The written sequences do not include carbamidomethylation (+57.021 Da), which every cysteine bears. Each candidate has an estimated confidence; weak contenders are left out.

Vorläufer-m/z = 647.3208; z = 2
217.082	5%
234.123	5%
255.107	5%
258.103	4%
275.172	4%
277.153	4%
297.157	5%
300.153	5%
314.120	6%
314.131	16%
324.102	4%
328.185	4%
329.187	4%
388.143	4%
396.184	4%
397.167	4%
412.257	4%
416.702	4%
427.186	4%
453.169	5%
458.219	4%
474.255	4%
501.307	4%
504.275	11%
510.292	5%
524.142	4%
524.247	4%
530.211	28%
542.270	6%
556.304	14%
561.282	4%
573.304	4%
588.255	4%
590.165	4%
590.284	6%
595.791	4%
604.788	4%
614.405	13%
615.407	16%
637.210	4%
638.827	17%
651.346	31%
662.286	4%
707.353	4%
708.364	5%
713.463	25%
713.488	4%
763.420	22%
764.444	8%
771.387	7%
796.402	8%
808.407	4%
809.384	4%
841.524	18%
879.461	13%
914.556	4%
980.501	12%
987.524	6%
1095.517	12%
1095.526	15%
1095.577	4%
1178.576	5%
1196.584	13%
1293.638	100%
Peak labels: 504.275 [y4], 651.346 [y5 +F], 764.444 [y6 +I], 879.461 [y7 +D], 980.501 [y8 +T], 1095.526 [y9 +D], 1196.584 [y10 +T], 314.131 [b3 +PTD], 530.211 [b5 +TD], 1178.576 [y10-H2O], 590.284 [y10-NH3^2+], 397.167 [b4-H2O], 1293.638 [precursor]
Best candidate: PTDTDIFESLR
Assignment confidence: confident
Precursor error: +1.7 ppm | Bonds covered: 7 of 10 | From protein: PadR-family transcriptional regulator (CCNA_03064, A0A0H3CBB0) | Organism: Caulobacter vibrioides | Neutral mass: 1292.627 Da | Stretches of unproven order: E8-R11

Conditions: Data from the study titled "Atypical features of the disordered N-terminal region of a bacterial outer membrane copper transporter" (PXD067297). Material from Caulobacter vibrioides NA1000 was analysed. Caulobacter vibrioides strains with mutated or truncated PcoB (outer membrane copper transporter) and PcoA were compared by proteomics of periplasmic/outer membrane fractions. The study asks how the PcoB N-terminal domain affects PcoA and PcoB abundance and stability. Sample details: strain: NA1000; medium: PYE. The protein sample was treated with trypsin for digestion. The experiment used timsTOF Pro as its mass spectrometer.